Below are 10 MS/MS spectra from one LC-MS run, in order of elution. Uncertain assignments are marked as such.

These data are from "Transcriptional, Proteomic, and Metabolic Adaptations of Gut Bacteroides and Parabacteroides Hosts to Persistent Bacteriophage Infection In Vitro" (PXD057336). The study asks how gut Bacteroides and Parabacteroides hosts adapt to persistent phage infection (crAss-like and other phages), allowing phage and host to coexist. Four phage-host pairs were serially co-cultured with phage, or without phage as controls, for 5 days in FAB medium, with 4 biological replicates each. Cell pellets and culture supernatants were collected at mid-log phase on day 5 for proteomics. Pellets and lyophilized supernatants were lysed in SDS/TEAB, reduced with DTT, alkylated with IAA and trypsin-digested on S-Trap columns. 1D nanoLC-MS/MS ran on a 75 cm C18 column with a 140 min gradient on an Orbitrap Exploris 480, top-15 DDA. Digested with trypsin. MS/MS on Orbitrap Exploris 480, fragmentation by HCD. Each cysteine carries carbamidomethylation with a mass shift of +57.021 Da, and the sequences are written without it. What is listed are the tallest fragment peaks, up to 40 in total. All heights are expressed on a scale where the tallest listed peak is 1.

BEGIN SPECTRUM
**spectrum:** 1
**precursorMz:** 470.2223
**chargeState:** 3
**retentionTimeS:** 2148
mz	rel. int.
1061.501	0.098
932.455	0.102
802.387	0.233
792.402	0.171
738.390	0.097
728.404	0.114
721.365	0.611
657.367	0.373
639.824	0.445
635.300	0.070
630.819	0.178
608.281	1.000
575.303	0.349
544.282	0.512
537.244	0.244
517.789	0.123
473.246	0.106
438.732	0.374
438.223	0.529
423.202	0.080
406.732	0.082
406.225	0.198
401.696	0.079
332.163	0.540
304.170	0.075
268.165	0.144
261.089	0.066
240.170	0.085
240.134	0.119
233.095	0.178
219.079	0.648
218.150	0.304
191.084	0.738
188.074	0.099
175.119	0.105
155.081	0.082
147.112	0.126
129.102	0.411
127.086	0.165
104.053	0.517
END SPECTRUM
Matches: no peptide assigned
Precursor neutral mass: 1407.645 Da

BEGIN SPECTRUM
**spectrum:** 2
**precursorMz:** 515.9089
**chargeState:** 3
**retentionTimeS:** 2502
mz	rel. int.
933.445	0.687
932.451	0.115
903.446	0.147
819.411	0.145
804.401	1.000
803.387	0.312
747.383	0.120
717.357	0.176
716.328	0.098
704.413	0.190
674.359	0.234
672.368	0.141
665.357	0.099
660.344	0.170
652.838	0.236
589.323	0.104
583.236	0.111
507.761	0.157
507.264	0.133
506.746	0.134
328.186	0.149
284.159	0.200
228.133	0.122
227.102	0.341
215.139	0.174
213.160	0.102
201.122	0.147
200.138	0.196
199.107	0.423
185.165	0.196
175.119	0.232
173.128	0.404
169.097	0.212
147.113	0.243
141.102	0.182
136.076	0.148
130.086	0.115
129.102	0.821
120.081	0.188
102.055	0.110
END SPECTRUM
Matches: no confident match
Precursor neutral mass: 1544.705 Da

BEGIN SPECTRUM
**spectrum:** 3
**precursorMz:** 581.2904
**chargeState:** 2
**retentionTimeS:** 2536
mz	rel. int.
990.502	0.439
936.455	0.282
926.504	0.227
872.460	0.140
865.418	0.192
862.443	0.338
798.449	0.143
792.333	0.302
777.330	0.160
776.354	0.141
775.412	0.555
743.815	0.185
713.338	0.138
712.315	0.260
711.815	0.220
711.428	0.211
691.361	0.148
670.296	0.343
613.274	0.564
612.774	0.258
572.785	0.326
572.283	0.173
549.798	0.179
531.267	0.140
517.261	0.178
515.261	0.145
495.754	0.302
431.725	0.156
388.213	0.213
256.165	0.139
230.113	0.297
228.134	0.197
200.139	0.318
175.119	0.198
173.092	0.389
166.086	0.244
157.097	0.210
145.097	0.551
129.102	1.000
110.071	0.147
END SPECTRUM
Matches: no peptide assigned
Precursor neutral mass: 1160.566 Da

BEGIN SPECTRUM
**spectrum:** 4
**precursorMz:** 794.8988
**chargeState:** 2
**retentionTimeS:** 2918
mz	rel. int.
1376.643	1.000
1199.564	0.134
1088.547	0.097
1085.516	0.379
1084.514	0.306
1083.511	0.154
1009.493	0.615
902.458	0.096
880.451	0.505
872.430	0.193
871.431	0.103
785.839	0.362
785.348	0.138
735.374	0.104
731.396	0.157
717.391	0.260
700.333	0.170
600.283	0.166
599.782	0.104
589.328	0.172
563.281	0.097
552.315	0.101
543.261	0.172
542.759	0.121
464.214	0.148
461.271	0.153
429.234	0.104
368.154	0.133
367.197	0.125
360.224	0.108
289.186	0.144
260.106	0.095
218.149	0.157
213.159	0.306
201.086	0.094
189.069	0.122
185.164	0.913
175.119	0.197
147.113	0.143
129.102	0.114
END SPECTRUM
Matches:
  IVGN(-nh3)NVEYQQTAAAK | 55%
  IVGNN(-nh3)VEYQQTAAAK | 15%
Precursor neutral mass: 1587.783 Da
Peaks accounted for (top candidate):
| m/z | ion |
|---|---|
| 147.113 | y1 |
| 218.149 | y2 |
| 289.186 | y3 |
| 360.224 | y4 |
| 461.271 | y5 |
| 589.328 | y6 |
| 717.391 | y7 |
| 880.451 | y8 |
| 1009.493 | y9 |
| 1376.643 | y13 |
| 213.159 | b2 |
| 367.197 | b4 |
| 129.102 | y1-H2O |
| 464.214 | b5-NH3 |
| 563.281 | b6-NH3 |
| 185.164 | a2 |
| 368.154 | internal-VGN(-nh3)N |

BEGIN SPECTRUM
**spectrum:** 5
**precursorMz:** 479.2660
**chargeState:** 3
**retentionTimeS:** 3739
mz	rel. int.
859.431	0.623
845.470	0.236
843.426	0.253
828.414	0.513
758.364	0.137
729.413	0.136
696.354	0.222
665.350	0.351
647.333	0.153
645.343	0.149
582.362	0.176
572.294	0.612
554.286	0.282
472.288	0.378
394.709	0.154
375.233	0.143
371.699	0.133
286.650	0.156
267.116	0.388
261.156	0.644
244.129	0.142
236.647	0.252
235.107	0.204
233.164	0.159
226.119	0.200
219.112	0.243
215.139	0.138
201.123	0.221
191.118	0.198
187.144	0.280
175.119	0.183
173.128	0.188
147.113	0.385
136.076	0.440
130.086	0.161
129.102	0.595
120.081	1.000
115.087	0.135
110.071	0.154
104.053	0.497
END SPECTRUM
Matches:
  ITIPDIHGIHYR at M+1 | 35%
  FITLSQVGNTEVK | 20%
Precursor neutral mass: 1434.776 Da (M+1 peak)
Peaks accounted for (top candidate):
| m/z | ion |
|---|---|
| 175.119 | y1 |
| 645.343 | y5 |
| 554.286 | y9²⁺ |
| 215.139 | b2 |
| 187.144 | a2 |
| 110.071 | immonium H |
| 136.076 | immonium Y |

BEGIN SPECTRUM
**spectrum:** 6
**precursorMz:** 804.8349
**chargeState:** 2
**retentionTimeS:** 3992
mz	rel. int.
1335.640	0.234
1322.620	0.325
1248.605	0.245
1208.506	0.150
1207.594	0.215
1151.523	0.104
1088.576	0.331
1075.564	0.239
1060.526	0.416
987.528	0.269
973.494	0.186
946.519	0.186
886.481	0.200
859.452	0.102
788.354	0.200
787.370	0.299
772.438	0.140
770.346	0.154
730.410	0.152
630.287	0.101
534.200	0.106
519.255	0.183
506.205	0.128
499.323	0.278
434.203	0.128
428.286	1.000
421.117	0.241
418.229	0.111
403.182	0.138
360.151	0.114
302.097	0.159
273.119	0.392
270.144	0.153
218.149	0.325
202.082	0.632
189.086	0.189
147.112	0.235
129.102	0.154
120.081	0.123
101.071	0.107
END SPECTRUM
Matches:
  DEGVFNYEGGCYAK | 70%
Precursor neutral mass: 1607.655 Da
Peaks accounted for:
| m/z | ion |
|---|---|
| 147.112 | y1 |
| 218.149 | y2 |
| 1208.506 | y10 |
| 302.097 | b3 |
| 129.102 | y1-H2O |
| 120.081 | immonium F |

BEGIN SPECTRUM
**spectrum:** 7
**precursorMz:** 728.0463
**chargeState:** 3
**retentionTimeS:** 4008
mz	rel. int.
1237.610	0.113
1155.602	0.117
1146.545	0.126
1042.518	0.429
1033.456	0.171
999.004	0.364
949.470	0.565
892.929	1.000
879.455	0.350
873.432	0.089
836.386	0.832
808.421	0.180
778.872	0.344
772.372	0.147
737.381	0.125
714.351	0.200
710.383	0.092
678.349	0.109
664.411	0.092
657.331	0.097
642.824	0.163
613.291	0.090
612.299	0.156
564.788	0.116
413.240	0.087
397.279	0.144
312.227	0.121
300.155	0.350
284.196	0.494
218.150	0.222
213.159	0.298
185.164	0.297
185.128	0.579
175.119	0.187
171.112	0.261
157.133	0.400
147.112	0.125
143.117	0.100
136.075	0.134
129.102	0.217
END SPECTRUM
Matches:
  AIVILDENGQPLTAGDNERR at M+1 | 90%
Share of listed intensity explained: 59%
Precursor neutral mass: 2181.117 Da (M+1 peak)
Order taken from the database: A1-I2, G9-Q10, P11-R19
Peaks accounted for:
| m/z | ion |
|---|---|
| 175.119 | y1 |
| 564.788 | y10²⁺ |
| 657.331 | y12²⁺ |
| 714.351 | y13²⁺ |
| 778.872 | y14²⁺ |
| 836.386 | y15²⁺ |
| 892.929 | y16²⁺ |
| 949.470 | y17²⁺ |
| 999.004 | y18²⁺ |
| 185.128 | b2 |
| 284.196 | b3 |
| 397.279 | b4 |
| 157.133 | a2 |
| 185.164 | internal-IV-CO |
| 213.159 | internal-IV |

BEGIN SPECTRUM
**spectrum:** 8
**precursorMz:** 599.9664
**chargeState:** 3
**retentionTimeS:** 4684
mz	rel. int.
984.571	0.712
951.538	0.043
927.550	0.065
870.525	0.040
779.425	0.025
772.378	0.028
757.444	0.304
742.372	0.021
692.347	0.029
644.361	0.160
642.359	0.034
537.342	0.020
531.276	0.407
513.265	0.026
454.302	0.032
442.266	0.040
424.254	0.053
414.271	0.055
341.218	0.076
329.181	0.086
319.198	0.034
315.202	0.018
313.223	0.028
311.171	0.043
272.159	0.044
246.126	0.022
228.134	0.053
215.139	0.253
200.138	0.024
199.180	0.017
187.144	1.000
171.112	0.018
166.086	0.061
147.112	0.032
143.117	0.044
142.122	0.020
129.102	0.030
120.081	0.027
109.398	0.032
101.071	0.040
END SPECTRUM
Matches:
  ENGLTMAGMHLPPPGFK at M+1 | 40%
Precursor neutral mass: 1796.877 Da (M+1 peak)
Peaks accounted for:
| m/z | ion |
|---|---|
| 147.112 | y1 |
| 642.359 | y6 |
| 692.347 | y13²⁺ |
| 129.102 | y1-H2O |
| 120.081 | immonium F |

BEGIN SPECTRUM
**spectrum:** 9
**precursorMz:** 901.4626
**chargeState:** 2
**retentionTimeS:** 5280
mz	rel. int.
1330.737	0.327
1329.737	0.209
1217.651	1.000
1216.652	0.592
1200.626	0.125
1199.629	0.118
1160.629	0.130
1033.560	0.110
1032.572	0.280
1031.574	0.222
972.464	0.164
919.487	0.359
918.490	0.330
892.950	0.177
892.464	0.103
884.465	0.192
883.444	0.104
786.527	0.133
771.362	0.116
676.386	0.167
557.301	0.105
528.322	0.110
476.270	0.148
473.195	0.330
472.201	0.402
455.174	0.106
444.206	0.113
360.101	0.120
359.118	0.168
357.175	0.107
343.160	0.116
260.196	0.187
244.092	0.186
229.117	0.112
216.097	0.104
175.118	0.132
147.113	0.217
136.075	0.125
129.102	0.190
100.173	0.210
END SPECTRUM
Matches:
  IDNEIGQINQSLTDLK at M+1 | 50%
  IDNEIGQ(deam)INQSLTDLK | 25%
  IDNEIGQIN(deam)QSLTDLK | 5%
Precursor neutral mass: 1800.911 Da (M+1 peak)
Peaks accounted for (top candidate):
| m/z | ion |
|---|---|
| 147.113 | y1 |
| 260.196 | y2 |
| 476.270 | y4 |
| 676.386 | y6 |
| 918.490 | y8 |
| 1031.574 | y9 |
| 1216.652 | y11 |
| 1329.737 | y12 |
| 229.117 | b2 |
| 343.160 | b3 |
| 472.201 | b4 |
| 883.444 | b8 |
| 129.102 | y1-H2O |
| 1199.629 | y11-NH3 |
| 455.174 | b4-NH3 |
| 444.206 | a4 |
| 892.464 | p-NH3²⁺ |
| 357.175 | internal-NEI |
| 359.118 | internal-DNE |
| 919.487 | y8 M+1 |
| 1032.572 | y9 M+1 |
| 1200.626 | y11-NH3 M+1 |
| 1217.651 | y11 M+1 |
| 1330.737 | y12 M+1 |

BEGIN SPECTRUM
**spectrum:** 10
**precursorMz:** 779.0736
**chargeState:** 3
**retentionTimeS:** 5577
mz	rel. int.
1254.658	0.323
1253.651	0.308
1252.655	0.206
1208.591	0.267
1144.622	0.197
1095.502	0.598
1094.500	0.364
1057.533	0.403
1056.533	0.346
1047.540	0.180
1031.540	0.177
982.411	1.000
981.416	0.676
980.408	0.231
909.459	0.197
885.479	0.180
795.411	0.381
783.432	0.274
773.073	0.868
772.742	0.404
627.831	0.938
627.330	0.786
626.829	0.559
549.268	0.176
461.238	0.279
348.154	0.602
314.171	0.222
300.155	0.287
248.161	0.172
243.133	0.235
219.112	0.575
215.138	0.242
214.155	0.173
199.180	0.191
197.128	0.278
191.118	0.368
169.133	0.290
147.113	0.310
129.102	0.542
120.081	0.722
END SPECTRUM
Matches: no confident match
Precursor neutral mass: 2334.199 Da